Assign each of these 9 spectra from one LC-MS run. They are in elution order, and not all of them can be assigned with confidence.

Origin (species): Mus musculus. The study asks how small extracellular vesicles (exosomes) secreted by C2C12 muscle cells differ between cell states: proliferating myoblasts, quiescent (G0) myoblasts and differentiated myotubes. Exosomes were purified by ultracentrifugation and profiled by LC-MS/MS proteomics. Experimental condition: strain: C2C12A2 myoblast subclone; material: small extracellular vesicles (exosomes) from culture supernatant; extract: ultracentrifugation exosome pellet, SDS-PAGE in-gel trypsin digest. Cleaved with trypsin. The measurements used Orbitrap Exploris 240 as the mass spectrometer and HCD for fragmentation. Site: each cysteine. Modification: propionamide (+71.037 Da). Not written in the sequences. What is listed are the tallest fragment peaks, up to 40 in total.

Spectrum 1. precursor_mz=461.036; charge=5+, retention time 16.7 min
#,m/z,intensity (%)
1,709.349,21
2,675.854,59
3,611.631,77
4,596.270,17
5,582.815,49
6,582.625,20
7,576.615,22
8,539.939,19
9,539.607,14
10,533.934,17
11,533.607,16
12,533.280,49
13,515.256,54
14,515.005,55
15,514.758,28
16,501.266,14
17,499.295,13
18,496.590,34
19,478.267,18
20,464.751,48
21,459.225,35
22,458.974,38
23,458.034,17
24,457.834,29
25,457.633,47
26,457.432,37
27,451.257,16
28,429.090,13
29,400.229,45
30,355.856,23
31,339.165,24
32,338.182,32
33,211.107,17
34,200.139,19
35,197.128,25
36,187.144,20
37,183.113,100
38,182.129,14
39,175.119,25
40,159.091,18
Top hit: QVQLSEEHWVHESGRPVQR [confident]
Theoretical neutral mass: 2300.1410 Da
Measured neutral mass: 2300.144 Da
Residues whose order the peaks leave open: Q1-L4, S13-R15, P16-Q18
Annotation:
159.091: imm W
175.119: y1
197.128: PV internal
200.139: a2
211.107: b2-NH3
338.182: b3-H2O
339.165: b3-NH3
355.856: y9 3+
400.229: y7 2+
457.432: p-H2O 5+
457.633: p-NH3 5+
457.834: p-NH3 5+ iso1
458.034: p-NH3 5+ iso2
464.751: y8 2+
496.590: y12 3+
499.295: y4
533.280: y9 2+
539.607: y13 3+
539.939: y13 3+ iso1
582.625: y14 3+
582.815: y10 2+
611.631: y15 3+
675.854: y11 2+

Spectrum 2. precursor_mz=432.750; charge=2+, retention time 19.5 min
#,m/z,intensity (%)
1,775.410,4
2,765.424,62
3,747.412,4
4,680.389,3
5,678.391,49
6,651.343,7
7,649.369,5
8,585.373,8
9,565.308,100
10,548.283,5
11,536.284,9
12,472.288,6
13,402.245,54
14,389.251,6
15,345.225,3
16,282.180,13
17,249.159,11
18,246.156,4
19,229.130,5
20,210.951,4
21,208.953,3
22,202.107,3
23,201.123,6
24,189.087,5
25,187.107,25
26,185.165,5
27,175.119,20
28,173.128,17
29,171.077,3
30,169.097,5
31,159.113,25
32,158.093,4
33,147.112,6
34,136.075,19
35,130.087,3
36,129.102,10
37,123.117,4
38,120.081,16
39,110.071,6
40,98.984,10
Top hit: VSIYGVAR [confident]
Theoretical neutral mass: 863.4865 Da
Measured neutral mass: 863.485 Da
Residues whose order the peaks leave open: none
Annotation:
136.075: imm Y
158.093: y1-NH3
159.113: a2
169.097: b2-H2O
173.128: SI-CO internal
175.119: y1
187.107: b2
201.123: SI internal
229.130: y2-NH3
246.156: y2
282.180: b3-H2O
345.225: y3
402.245: y4
548.283: y5-NH3
565.308: y5
678.391: y6
747.412: y7-H2O
765.424: y7

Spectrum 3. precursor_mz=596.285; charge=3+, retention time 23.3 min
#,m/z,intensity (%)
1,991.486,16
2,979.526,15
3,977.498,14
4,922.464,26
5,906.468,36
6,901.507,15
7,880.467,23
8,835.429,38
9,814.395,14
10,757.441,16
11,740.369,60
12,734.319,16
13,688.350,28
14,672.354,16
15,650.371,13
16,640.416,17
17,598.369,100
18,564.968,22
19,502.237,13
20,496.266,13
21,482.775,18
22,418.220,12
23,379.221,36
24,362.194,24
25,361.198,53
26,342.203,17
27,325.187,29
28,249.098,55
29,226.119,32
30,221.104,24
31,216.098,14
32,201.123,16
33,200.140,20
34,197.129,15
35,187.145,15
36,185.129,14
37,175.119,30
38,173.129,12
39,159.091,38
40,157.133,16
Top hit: [-17.0265]-QHLASIYEKEEDWR [fairly confident]
Theoretical neutral mass: 1785.8322 Da
Measured neutral mass: 1785.833 Da
Residues whose order the peaks leave open: Q1-H2, L3-K9, E10-D12
Annotation:
159.091: imm W
175.119: y1
221.104: a2
249.098: b2
361.198: y2
502.237: b5-H2O
734.319: y5

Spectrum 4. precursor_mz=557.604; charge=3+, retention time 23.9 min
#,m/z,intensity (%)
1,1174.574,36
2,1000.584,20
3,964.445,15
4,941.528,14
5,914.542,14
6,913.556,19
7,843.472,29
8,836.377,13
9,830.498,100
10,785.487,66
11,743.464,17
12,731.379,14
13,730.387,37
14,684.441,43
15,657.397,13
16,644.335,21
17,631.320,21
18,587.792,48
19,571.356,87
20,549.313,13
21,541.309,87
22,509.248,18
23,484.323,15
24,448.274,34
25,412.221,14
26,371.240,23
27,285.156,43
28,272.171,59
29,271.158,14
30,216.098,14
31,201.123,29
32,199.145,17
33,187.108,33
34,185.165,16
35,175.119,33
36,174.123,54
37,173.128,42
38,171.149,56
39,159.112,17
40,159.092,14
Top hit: SVYFPIHCSDYLR [fairly confident]
Theoretical neutral mass: 1669.7923 Da
Measured neutral mass: 1669.790 Da
Residues whose order the peaks leave open: S1-V2, Y3-F4, P5-I6, H7-L12
Annotation:
159.112: a2
175.119: y1
187.108: b2
587.792: y9 2+
964.445: y7
1174.574: y9
Looks chimeric with: LSQTLSLVPR [z=2] - b2 201.123, y2 272.171, y3 371.240, y5 571.356, y6 684.441, y7 785.487, y8 913.556, y9 1000.584

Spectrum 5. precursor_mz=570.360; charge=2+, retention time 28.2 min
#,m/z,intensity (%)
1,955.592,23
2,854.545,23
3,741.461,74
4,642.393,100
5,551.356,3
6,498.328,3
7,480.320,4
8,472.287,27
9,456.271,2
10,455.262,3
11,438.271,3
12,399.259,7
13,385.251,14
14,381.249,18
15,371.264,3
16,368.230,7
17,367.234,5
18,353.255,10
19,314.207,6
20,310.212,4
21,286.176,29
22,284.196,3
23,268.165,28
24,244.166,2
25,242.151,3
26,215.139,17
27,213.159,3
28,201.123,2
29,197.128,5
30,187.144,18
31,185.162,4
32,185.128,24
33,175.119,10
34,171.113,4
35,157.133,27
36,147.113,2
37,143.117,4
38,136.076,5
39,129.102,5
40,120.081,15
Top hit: ALTLVAVSPLR [confident]
Theoretical neutral mass: 1138.7074 Da
Measured neutral mass: 1138.705 Da
Residues whose order the peaks leave open: A1-L2, A6-V7, P9-L10
Annotation:
143.117: VA-CO internal
157.133: a2
171.113: VA internal
175.119: y1
185.128: b2
187.144: LT-CO internal
197.128: LT-H2O internal
213.159: LV internal
215.139: LT internal
268.165: b3-H2O
284.196: LVA internal
286.176: b3
314.207: TLV internal
368.230: y3-NH3
371.264: a4
381.249: b4-H2O
385.251: y3
399.259: b4
455.262: y4-NH3
472.287: y4
480.320: b5-H2O
498.328: b5
551.356: b6-H2O
642.393: y6
741.461: y7
854.545: y8
955.592: y9

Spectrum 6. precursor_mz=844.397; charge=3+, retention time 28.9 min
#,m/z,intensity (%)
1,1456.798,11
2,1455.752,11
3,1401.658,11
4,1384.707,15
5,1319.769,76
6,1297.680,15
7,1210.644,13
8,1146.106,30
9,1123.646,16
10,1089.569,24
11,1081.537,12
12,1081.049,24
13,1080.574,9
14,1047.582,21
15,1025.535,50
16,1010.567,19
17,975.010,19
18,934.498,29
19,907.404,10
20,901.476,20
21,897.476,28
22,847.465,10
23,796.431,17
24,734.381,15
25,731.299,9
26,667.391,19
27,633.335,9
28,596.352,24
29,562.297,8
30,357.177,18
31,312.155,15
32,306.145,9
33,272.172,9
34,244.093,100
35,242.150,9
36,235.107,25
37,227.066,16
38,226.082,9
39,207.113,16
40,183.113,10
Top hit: VTEYLIM[+15.9949]YTPTHADGLEMQFR [tentative]
Measured neutral mass: 2530.169 Da
Annotation:
183.113: b2-H2O
312.155: b3-H2O
1401.658: y12

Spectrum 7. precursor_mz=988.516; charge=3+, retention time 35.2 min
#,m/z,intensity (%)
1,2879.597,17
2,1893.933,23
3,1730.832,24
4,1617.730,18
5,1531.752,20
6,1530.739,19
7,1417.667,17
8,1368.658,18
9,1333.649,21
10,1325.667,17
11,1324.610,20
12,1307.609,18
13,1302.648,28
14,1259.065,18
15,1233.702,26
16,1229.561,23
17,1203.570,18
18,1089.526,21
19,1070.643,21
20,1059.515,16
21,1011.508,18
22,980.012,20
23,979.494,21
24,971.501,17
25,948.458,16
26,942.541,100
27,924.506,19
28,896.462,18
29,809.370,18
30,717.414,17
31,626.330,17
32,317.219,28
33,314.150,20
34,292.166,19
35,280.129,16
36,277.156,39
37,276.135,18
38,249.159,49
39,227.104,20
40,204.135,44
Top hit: YLEPDRWQVDLDSLYKPTWQLLGK [fairly confident]
Theoretical neutral mass: 2962.5229 Da
Measured neutral mass: 2962.526 Da
Residues whose order the peaks leave open: Y1-L2, E3-D12, P17-W19, Q20-L21, G23-K24
Annotation:
204.135: y2
227.104: EP internal
249.159: a2
277.156: b2
292.166: YK internal
317.219: y3
626.330: PTWQL internal
717.414: y12 2+
809.370: b13 2+
896.462: y22 3+
942.541: y8
1011.508: b16 2+
1070.643: y9
1203.570: b19 2+
1233.702: y10
1530.739: b12
1531.752: b12 iso1
1617.730: b13
1730.832: b14
1893.933: b15

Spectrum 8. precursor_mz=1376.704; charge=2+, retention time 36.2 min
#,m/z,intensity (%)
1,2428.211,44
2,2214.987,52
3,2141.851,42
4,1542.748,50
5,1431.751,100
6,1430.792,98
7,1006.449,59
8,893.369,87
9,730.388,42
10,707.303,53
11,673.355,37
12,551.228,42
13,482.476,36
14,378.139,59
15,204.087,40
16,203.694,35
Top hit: [-17.0265]-QHEITDGEITSKPMVLFLGPWSVGK [fairly confident]
Theoretical neutral mass: 2751.3942 Da
Measured neutral mass: 2751.393 Da
Residues whose order the peaks leave open: Q1-E3, I4-D6, G7-E8, T10-K12, P13-L18, P20-K25
Annotation:
378.139: b3
673.355: y6
707.303: b6
730.388: y7
893.369: b8
1006.449: b9
1430.792: y13

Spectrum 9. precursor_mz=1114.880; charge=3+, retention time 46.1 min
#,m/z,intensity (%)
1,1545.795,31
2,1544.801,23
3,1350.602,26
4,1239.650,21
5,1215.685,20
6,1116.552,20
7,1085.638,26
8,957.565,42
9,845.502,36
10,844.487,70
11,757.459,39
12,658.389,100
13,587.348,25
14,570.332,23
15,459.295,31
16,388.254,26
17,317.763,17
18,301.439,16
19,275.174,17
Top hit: LGMPDMFSATLADFTSLSDQEQLSVAQALQK [fairly confident]
Theoretical neutral mass: 3341.6159 Da
Measured neutral mass: 3341.618 Da
Residues whose order the peaks leave open: L1-D13, F14-L17, S18-E21, Q30-K31
Annotation:
275.174: y2
388.254: y3
459.295: y4
570.332: y5-NH3
587.348: y5
658.389: y6
757.459: y7
844.487: y8
957.565: y9
1085.638: y10
1350.602: b13
1544.801: y14
1545.795: y14 iso1